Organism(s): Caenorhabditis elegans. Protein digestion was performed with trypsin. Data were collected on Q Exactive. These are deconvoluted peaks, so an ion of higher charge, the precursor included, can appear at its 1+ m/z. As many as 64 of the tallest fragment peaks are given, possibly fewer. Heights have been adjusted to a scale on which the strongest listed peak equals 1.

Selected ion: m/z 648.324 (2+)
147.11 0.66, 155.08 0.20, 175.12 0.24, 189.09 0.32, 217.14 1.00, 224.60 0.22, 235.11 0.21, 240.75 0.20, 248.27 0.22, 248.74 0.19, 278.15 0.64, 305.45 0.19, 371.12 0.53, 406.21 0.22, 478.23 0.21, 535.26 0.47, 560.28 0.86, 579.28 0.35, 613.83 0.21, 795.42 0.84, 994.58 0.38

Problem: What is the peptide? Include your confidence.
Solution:
1. AYELRQEQMK [99%]

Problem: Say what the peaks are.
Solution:
147.11 y1
278.15 y2
535.26 y4
406.21 y3
235.11 b2

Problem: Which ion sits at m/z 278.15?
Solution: That's y2 at m/z 278.15, in other words the last 2 residues (MK), charge 1+.

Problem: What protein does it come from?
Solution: Uncharacterized protein C03F11.4 (C03F11.4, Q11125), residues 133 to 142.